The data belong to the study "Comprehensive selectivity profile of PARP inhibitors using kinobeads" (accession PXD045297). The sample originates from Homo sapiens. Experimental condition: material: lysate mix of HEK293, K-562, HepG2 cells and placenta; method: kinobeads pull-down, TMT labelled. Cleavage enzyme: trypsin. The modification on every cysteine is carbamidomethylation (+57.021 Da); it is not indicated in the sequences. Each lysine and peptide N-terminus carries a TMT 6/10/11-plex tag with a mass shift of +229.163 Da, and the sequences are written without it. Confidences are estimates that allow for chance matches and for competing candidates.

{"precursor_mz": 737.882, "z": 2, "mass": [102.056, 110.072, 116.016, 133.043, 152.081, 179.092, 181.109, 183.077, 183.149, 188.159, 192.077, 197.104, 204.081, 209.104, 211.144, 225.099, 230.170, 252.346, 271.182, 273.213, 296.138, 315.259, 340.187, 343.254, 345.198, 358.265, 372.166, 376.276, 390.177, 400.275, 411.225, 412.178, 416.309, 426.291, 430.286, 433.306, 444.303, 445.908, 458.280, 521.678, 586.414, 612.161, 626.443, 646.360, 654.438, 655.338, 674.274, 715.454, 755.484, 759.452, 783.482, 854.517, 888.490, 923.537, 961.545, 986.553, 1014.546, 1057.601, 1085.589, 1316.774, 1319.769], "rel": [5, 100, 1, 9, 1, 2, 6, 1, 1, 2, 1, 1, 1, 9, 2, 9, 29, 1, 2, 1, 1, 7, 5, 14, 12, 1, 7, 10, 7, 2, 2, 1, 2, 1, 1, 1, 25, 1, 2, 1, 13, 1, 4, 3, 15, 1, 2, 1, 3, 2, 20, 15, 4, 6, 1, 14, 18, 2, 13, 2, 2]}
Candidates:
1) LTPLEACAHSF: 0.99
Modified residues: only the fixed ones | Chemical formula: C63[13C]4H104N15[15N]O19S | Monoisotopic mass: 1473.7489 Da | Share of listed intensity explained: 80% | Backbone bonds with an ion: 8 of 10 | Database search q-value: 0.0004 | Source protein: Glycogen synthase kinase-3 beta (GSK3B, P49841) | Residues: 329-339 | Protein's organism: Homo sapiens | Order taken from the database: P3-L4, H9-S10
Peak identities: imm. E at 102.056, imm. H at 110.072, imm. C(cam) at 133.043, internal AH-CO at 181.109, internal PL-CO at 183.149, internal HS-CO at 197.104, internal AH at 209.104, internal PL at 211.144, internal HS at 225.099, whole tag at 230.170, internal AHS at 296.138, a1 at 315.259, internal PLE at 340.187, b1 at 343.254, y3-H2O at 372.166, y3 at 390.177, internal PLEA at 411.225, a2 at 416.309, b2-H2O at 426.291, b2 at 444.303, a4 at 626.443, b4 at 654.438, b10(2+) at 655.338, y6-H2O at 674.274, a5 at 755.484, b5 at 783.482, b6 at 854.517, a7 at 986.553, b7 at 1014.546, b8 at 1085.589